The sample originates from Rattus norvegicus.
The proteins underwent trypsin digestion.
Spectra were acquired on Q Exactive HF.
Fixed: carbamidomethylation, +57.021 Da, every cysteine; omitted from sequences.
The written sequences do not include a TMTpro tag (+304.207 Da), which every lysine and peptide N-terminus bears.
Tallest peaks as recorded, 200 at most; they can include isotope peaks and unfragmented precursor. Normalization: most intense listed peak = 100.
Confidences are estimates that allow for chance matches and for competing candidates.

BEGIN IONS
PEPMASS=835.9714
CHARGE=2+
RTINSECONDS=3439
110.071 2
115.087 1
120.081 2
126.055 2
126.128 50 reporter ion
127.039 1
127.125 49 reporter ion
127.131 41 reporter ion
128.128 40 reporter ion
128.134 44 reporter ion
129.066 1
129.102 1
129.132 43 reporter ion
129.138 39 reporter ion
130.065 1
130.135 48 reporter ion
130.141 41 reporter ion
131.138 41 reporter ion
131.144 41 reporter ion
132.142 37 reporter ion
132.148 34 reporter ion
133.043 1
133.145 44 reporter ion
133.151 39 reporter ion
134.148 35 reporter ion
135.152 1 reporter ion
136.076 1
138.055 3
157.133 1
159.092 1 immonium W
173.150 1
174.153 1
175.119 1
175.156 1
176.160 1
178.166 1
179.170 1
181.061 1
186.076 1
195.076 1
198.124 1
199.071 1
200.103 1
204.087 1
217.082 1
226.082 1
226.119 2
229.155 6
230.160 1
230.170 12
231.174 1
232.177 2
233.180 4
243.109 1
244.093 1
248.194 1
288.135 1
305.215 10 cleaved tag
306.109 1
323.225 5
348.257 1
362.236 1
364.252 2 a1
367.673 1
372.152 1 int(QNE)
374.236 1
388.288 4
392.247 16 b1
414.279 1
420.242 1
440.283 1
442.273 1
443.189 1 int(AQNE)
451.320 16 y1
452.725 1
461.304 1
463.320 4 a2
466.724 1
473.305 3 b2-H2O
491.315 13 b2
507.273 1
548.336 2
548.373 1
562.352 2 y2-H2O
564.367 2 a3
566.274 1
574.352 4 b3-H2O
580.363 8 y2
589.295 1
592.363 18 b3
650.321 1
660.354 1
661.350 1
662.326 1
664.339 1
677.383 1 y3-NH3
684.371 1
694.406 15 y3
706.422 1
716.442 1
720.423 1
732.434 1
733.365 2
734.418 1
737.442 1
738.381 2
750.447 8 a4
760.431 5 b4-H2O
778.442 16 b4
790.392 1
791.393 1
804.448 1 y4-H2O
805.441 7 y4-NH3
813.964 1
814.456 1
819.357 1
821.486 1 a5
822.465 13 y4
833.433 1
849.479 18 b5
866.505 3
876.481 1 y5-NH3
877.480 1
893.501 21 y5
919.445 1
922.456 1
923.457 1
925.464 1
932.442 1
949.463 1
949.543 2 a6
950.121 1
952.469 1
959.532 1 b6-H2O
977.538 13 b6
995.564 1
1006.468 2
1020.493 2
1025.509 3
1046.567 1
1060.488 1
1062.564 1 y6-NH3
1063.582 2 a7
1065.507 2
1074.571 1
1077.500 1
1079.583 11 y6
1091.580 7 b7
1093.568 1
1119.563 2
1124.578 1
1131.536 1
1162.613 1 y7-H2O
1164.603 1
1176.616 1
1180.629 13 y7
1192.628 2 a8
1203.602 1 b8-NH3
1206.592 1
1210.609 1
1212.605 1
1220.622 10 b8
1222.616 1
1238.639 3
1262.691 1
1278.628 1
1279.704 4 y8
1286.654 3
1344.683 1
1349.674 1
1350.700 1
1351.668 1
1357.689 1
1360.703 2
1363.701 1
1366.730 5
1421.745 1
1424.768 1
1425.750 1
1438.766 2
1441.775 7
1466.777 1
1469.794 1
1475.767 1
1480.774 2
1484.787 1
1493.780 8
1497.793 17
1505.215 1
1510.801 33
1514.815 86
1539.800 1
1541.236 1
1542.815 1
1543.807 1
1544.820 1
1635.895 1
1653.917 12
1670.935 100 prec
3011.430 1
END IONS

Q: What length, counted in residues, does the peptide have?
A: It has 9 residues.

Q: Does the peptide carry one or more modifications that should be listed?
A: No.

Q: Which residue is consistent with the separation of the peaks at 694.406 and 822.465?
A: The residue mass of glutamine (Q) is 128.059, which matches the gap of 128.059.

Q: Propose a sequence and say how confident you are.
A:
1. SVTWAQNEK [almost certain, 99%]

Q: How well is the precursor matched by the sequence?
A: Error in ppm: -0.1 (calculated m/z 835.9715).

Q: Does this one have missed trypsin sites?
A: Missed sites: 0.

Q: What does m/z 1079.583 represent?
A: Assignment for m/z 1079.583: y6, i.e. the last 6 residues (WAQNEK), charge 1+.